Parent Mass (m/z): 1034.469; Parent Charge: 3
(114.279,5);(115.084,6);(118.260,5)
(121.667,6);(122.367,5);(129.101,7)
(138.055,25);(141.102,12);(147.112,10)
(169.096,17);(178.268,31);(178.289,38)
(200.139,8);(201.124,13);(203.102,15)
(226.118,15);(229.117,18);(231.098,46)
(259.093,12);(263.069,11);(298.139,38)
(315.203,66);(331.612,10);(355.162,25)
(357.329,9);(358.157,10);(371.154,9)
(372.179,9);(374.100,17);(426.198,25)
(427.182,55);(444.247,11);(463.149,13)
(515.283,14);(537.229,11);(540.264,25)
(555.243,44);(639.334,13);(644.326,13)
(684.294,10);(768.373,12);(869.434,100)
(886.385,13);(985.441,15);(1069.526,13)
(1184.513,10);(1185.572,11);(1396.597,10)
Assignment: TEVEETAGSVPAEELVEM[Oxidation]DAEPQEAEPAK (good)
Molecular formula: C129H205N31O55S | Matched intensity: 65% | Bond coverage: 8 of 28 | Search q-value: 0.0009 | From protein: A-kinase anchor protein 12 (AKAP12, Q02952) | Location: 433-461 | Species: Homo sapiens
Assignments: 147.11 y1, 315.20 y3, 444.25 y4, 515.28 y5, 644.33 y6, 869.43 y8, 1069.53 y10, 231.10 b2, 129.10 y1-18, 200.14 y2-18, 201.12 y2-17, 886.39 b9-18, 985.44 b10-18, 203.10 a2, 298.14 internal PAE, 355.16 internal EPQ, 372.18 internal EEL, 426.20 internal AEPQ, 427.18 internal PAEE, 463.15 internal EM[Oxidation]DA, 540.26 internal PAEEL, 555.24 internal PQEAE, 639.33 internal PAEELV

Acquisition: The sample under study is from Homo sapiens. The study asks how leader and follower cell subpopulations, isolated from a collectively invading cancer cell population by image-guided selection (SaGA), communicate during cooperative invasion. Conditioned media from the two subpopulations were compared by label-free proteomics to define differences in their secreted proteins. The digesting enzyme was trypsin. The mass spectrometer used was Thermo Orbitrap Fusion Lumos Tribrid, with HCD as the fragmentation method.